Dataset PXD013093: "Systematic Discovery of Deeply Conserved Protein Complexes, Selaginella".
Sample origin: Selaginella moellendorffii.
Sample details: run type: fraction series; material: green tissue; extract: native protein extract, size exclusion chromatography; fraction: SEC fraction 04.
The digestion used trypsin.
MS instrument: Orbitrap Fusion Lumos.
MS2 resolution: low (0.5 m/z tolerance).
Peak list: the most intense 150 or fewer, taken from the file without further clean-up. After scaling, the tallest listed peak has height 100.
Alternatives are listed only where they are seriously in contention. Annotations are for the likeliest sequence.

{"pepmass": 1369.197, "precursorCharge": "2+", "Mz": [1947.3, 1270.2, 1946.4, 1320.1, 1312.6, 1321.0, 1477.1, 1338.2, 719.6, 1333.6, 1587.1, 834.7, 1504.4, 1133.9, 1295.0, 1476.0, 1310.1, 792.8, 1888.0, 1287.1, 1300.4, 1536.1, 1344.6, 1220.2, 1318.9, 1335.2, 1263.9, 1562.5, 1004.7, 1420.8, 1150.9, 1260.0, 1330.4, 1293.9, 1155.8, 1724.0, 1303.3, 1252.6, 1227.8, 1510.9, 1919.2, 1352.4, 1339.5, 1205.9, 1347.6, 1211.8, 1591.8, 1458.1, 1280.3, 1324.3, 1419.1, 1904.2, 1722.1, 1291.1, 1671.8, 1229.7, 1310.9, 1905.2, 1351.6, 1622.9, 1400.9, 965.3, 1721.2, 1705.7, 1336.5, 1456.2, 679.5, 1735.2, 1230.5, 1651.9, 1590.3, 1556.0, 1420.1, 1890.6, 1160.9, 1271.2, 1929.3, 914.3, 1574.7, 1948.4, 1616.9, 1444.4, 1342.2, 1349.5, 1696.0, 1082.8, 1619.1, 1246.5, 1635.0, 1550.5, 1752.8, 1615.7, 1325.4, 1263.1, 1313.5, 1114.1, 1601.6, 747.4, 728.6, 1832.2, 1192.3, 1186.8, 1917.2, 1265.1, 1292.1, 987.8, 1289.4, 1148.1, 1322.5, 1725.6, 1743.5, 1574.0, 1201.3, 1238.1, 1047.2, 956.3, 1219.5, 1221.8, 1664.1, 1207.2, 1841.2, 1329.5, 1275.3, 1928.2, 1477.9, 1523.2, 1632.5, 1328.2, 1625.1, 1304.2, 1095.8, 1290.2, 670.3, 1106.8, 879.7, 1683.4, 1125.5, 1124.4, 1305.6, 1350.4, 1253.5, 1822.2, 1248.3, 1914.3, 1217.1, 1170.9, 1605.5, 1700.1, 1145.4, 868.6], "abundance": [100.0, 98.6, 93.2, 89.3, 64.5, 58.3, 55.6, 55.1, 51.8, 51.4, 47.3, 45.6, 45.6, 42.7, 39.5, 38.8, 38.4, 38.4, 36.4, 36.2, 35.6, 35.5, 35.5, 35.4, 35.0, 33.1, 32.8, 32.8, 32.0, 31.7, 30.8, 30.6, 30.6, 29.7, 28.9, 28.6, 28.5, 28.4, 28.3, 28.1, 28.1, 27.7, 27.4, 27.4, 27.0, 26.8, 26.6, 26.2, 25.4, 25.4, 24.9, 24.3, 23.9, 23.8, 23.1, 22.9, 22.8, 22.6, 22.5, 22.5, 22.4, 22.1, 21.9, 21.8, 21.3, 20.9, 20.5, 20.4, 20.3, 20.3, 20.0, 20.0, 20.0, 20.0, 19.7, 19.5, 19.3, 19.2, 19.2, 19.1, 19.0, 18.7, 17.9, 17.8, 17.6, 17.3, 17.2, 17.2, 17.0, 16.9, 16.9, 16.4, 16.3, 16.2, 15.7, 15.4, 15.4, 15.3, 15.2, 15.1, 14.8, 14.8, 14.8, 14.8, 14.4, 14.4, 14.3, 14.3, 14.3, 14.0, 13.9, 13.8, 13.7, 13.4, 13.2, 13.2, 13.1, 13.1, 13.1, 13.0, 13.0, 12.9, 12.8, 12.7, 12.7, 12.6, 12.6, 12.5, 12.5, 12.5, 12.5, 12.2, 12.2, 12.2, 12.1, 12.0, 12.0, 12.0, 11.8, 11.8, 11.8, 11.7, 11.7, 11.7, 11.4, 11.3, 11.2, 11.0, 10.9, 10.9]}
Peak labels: 719.6 [y6]; 834.7 [y7]; 1004.7 [y9]; 1133.9 [y10]; 1476.0 [y14]; 1721.2 [y17]; 1946.4 [y19]; 792.8 [b7]; 1263.1 [b12]; 1904.2 [b19]; 1587.1 [b16-H2O]; 1320.1 [y12 or y25(2+)]; 1400.9 [b14-H2O or y13-H2O]; 1419.1 [y13 or b14]; 1722.1 [y17 iso1]; 1905.2 [b19 iso1]; 1947.3 [y19 iso1]
Peptide call: VIDVFAM[+15.9949]PQSGTGVSVEAVDPVFQTK
Estimated confidence: probable, 90%
Mods: oxidation on M7
Elemental formula: C122H193N29O40S
Theoretical neutral mass: 2736.3680 Da
Intensity explained: 20%
Cleavages seen: 7 of 25
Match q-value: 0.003
Source protein: MPN domain-containing protein (SELMODRAFT_271544, D8SFZ8)
Species: Selaginella moellendorffii
Measured neutral mass: 2736.379 Da
Stretches of unproven order: V1-M7, P8-Q9, S10-T12, G13-V16, A18-V19, P21-K26